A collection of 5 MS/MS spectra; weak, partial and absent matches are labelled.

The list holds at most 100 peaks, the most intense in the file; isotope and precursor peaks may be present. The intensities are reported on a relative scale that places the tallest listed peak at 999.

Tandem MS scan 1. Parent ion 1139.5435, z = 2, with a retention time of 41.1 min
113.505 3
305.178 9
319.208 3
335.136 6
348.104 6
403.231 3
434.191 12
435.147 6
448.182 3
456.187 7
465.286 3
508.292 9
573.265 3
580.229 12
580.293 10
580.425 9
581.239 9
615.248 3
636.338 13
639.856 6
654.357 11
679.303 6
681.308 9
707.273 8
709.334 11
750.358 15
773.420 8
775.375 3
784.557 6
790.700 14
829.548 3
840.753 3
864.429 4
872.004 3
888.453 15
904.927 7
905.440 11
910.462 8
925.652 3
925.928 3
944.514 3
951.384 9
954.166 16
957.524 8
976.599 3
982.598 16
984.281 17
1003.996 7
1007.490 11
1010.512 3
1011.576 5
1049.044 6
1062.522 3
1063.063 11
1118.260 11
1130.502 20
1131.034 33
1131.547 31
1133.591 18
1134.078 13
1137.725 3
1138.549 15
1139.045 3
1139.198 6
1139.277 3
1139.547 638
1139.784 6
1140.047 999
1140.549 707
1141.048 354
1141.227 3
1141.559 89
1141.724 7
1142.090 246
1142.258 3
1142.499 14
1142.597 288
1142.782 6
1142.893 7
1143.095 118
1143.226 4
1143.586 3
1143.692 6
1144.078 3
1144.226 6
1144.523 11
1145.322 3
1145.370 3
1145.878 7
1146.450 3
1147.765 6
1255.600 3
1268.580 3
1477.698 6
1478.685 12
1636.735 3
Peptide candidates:
1) GPVTDLAFSHDGAFLAVC(cam)DASK | highly likely
Modifications: carbamidomethylation on C18
Elemental formula: C100H152N26O33S
Neutral mass: 2277.072 Da
Labelled peaks: y3 = 305.178; y5 = 580.229; b7-H2O = 636.338; b7 = 654.357; y6 = 679.303; y7 = 750.358; b9 = 888.453; y17++ = 904.927; b10-H2O = 1007.490; y9 = 1010.512; y20++ = 1062.522; p-NH3++ = 1131.034; p++ = 1139.547; p++ iso1 = 1140.047; p++ iso2 = 1140.549; p++ iso3 = 1141.048; b13 = 1268.580; y14 = 1477.698

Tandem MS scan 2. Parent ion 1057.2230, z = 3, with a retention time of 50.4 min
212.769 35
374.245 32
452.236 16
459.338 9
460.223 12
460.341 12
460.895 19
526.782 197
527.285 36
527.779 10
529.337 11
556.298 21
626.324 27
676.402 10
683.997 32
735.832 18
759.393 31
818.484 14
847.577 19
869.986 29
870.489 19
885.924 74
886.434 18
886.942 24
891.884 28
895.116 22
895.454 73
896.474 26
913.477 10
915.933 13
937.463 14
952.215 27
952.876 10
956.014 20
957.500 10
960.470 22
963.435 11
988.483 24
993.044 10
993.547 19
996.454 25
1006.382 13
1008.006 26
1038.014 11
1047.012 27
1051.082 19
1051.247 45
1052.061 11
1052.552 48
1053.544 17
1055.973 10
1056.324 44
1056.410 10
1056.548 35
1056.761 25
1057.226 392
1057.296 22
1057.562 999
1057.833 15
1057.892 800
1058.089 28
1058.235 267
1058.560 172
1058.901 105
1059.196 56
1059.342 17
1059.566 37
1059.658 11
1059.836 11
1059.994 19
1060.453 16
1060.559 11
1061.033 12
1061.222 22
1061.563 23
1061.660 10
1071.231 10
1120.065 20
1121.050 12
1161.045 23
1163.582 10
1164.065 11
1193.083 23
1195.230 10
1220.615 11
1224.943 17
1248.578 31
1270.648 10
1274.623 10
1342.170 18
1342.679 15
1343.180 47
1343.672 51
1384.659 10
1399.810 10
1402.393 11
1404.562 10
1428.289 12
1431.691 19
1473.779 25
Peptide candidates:
1) LLLFPFLSPQKDPEIYTDPEVFKYNR | highly likely
Modifications: none
Elemental formula: C152H225N33O41
Neutral mass: 3168.647 Da
Labelled peaks: internal LLF = 374.245; y8++ = 526.782; y8++ iso1 = 527.285; b15++ = 869.986; b15++ iso1 = 870.489; y14++ = 885.924; b17-H2O++ = 993.044; b17-NH3++ = 993.547; y8 = 1052.552; p+++ = 1057.226; p+++ iso1 = 1057.562; p+++ iso2 = 1057.892; p+++ iso3 = 1058.235; y18++ = 1120.065; y19++ = 1163.582; y22++ = 1342.170; y22++ iso1 = 1342.679; b12 = 1399.810; y11 = 1431.691

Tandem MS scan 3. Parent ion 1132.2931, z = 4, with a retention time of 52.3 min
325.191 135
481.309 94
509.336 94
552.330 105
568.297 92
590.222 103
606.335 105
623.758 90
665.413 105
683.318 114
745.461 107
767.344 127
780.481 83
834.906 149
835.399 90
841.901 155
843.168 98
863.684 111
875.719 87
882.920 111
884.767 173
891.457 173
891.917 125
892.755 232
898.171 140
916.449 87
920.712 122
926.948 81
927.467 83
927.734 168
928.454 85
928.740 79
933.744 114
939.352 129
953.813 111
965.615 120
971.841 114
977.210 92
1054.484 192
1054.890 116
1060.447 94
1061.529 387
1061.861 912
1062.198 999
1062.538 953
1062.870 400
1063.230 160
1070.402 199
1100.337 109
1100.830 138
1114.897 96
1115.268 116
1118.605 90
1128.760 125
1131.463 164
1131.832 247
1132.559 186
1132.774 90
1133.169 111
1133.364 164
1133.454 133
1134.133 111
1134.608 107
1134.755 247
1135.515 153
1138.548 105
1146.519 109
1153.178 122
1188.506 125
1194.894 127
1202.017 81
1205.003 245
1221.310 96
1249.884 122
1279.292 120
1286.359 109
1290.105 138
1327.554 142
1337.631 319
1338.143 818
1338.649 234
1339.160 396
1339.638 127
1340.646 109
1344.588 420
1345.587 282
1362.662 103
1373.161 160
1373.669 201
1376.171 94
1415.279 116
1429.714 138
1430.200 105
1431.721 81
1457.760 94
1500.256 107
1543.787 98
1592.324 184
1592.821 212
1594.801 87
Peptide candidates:
1) EAMQQADDWLGVPQVIAPEEIVDPNVDEHSVMTYLSQFPK | about even
Neutral mass: 4525.143 Da
Labelled peaks: y5 = 606.335; y28+++ = 1061.529; y28+++ iso1 = 1061.861; y28+++ iso2 = 1062.198; y28+++ iso3 = 1062.538; b10 = 1188.506; b12-NH3 = 1327.554; y23++ = 1337.631; y23++ iso1 = 1338.143; y23++ iso2 = 1338.649; y23++ iso3 = 1339.160; b12 = 1344.588; b12 iso1 = 1345.587; y24++ = 1373.161; y24++ iso1 = 1373.669; y25++ = 1429.714

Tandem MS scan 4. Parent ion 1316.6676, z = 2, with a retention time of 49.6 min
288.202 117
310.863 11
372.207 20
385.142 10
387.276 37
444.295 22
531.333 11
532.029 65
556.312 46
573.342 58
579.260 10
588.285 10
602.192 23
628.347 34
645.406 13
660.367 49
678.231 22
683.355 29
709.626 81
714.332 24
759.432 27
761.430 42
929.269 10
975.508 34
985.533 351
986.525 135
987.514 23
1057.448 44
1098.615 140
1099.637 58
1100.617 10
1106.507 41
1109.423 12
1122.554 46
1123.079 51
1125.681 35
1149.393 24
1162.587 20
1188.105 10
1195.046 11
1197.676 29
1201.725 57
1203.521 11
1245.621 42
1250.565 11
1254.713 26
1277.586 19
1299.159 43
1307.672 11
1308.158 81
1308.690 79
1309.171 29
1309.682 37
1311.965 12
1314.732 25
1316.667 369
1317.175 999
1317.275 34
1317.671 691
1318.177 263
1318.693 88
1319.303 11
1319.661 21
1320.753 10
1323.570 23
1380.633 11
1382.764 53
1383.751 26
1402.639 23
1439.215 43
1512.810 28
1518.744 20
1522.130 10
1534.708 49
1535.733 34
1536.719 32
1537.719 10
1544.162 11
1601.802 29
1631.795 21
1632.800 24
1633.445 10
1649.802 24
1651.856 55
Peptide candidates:
1) QLFALSC(cam)TAEEQGVLPEDLSGVIR | almost certain
Modifications: carbamidomethylation on C7
Elemental formula: C114H186N30O39S
Neutral mass: 2631.321 Da
Labelled peaks: y2 = 288.202; y3 = 387.276; y4 = 444.295; y5 = 531.333; b5-NH3 = 556.312; b5 = 573.342; b6 = 660.367; y7 = 759.432; y9 = 985.533; y10 = 1098.615; y21++ = 1122.554; y11 = 1197.676; b11 = 1250.565; y12 = 1254.713; p-H2O++ = 1307.672; p-NH3++ = 1308.158; p++ = 1316.667; p++ iso1 = 1317.175; p++ iso2 = 1317.671; p++ iso3 = 1318.177; y13 = 1382.764; b14 = 1534.708

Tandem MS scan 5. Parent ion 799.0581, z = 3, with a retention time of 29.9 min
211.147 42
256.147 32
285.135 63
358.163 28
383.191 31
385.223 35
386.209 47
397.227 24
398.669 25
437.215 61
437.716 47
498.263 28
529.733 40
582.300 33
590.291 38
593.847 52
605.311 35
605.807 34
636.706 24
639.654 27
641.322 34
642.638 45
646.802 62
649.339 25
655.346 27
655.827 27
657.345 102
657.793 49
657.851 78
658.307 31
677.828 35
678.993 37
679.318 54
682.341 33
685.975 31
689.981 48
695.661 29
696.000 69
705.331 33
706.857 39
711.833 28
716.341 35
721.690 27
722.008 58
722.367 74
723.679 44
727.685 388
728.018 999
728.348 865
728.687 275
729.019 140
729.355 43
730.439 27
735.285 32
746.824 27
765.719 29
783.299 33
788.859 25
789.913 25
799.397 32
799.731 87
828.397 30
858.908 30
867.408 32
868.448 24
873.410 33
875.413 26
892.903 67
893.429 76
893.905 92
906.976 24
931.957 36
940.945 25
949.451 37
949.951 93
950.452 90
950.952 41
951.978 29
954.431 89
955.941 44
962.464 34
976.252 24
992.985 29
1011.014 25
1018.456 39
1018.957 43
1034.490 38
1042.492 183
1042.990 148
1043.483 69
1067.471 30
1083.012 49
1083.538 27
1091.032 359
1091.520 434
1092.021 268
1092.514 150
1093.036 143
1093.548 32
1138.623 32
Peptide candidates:
1) TIPWLENRAPENTMHAMQQK | highly likely
Modifications: none
Elemental formula: C103H163N31O31S2
Neutral mass: 2394.152 Da
Labelled peaks: y3-H2O = 385.223; y3-NH3 = 386.209; y7++ = 437.215; y7++ iso1 = 437.716; b4 = 498.263; y5 = 605.311; y11++ = 657.793; y18+++ = 727.685; y14++ = 828.397; y7 = 873.410; y15++ = 892.903; y16-NH3++ = 940.945; y16++ = 949.451; y17++ = 1042.492; y17++ iso1 = 1042.990; y17++ iso2 = 1043.483; y18++ = 1091.032

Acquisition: Taxonomy: Ovis aries. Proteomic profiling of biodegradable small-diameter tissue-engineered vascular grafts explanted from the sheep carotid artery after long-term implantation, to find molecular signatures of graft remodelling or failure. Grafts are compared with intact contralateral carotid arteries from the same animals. Enzyme: trypsin. Instrument of acquisition: timsTOF Pro.